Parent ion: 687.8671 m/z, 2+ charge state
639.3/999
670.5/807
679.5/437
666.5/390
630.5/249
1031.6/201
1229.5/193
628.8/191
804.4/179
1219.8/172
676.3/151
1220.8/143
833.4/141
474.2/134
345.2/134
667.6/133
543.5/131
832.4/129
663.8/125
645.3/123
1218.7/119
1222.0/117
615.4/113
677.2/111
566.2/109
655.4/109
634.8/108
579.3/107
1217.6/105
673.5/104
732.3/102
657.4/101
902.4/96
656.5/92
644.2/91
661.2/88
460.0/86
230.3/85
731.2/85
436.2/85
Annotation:
m/z 543.5: y5+
m/z 731.2: y7+ +GM
m/z 345.2: b1+ +(tmt)-D
m/z 474.2: b2+ +E
m/z 644.2: b3+ +K(ac)
m/z 832.4: b5+ +GM
m/z 657.4: y6-NH3+
Hits:
- (tmt)-DEK(ac)GMPVTAR [90%]
Precursor error: +1.5 ppm
Matched intensity: 11%
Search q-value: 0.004
Protein: Peroxiredoxin-6 (PRDX6, P30041)
Location: 123-132
Organism: Homo sapiens
Neutral mass: 1373.720 Da

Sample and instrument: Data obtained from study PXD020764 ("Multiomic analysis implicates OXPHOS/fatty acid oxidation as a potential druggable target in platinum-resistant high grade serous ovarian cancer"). Species sampled: Homo sapiens. Sample conditions: material: cells; health: high grade serous ovarian cancer; extract: acetyl-lysine peptide enrichment (acetylome); multiplexed conditions: cell line pairs (platinum-sensitive and resistant), carboplatin 8 h, 24 h or vehicle, plus bridge channel. Peptides were generated by digestion with trypsin. Setup: Orbitrap Fusion, CID. Expect fragment mass errors of up to 0.5 m/z.